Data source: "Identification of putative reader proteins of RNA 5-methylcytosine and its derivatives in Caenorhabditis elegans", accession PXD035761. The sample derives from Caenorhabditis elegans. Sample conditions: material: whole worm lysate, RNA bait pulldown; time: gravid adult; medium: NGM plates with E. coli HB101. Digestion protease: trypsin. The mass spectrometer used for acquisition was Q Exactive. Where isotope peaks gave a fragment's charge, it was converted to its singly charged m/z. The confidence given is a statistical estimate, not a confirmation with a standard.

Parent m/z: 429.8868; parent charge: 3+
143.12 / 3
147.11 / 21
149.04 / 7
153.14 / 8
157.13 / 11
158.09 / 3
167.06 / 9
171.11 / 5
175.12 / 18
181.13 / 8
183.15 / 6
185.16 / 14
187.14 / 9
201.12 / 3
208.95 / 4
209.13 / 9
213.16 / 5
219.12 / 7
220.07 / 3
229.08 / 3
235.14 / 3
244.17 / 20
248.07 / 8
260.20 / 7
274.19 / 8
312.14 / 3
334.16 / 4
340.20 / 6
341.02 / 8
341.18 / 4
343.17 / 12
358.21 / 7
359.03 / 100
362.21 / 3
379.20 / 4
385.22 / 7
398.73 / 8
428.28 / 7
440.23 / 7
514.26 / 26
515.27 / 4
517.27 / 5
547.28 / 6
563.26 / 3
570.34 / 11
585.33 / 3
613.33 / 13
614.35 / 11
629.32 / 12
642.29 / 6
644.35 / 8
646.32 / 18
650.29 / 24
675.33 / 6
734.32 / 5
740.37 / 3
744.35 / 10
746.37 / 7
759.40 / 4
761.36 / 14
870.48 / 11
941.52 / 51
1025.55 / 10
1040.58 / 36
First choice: SC[Carbamidomethyl]VAIAEERPR
Estimated probability: 0.99
PTMs: carbamidomethylation on C2 | Molecular formula: C52H90N18O18S | Precursor mass error: -1.2 ppm | Source protein: DMAP1-binding domain-containing protein (dip-2, A0A061AD00) | Residues: 1381-1391 | Observed mass: 1286.639 Da | Order not shown by the fragments: S1-C2, A6-P10
Ion assignments:
m/z 175.12: y1
m/z 379.20: y6(2+)
m/z 870.48: y7
m/z 941.52: y8
m/z 1040.58: y9
m/z 248.07: b2
m/z 158.09: y1-NH3
m/z 740.37: y6-NH3
m/z 220.07: a2